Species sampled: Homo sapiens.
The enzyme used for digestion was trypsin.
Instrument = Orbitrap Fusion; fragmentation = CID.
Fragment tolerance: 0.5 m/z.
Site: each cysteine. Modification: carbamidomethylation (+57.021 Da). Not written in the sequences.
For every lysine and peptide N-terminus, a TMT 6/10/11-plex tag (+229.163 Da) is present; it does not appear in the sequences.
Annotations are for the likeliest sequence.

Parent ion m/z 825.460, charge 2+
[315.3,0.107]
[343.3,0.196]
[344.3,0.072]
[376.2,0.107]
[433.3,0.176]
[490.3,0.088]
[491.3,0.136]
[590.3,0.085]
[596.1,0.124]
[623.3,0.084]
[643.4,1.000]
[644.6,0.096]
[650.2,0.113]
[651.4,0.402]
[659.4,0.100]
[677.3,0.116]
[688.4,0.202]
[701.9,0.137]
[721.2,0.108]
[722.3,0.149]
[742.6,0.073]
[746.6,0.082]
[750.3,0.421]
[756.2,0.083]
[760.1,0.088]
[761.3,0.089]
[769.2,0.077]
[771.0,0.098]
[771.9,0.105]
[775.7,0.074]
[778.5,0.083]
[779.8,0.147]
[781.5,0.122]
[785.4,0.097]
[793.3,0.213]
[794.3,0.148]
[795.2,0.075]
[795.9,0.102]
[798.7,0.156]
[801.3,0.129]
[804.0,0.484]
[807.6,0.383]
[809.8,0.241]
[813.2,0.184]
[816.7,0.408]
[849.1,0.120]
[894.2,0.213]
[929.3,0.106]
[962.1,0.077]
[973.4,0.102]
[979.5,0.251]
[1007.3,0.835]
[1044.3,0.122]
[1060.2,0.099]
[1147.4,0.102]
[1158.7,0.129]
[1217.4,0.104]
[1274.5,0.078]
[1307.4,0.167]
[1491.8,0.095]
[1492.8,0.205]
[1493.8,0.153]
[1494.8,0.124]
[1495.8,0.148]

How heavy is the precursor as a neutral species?
Neutral mass: 1648.905 Da; formula: (m/z − 1.00728) × 2.

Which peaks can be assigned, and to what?
376.2 is y(1) | 433.3 is y(2) | 643.4 is y(4) | 756.2 is y(5) | 813.2 is y(6) | 973.4 is y(7) | 1060.2 is y(8) | 1147.4 is y(9) | 1307.4 is y(10) | 343.3 is b(1) | 590.3 is b(3) | 677.3 is b(4) | 894.2 is b(6) | 1007.3 is b(7) | 1217.4 is b(9) | 1274.5 is b(10) | 315.3 is a(1) | 816.7 is precursor-H2O²⁺ | 644.6 is y(4)+i

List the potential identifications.
* LCSSCGLPLGK	confident, 99%

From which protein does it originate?
LIM and calponin homology domains-containing protein 1 (LIMCH1, Q9UPQ0), residues 1012 to 1022.

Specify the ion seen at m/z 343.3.
The ion observed at m/z 343.3 is b(1). It represents the first residue (L), charge 1+.

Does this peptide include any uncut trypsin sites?
Missed cleavages: none.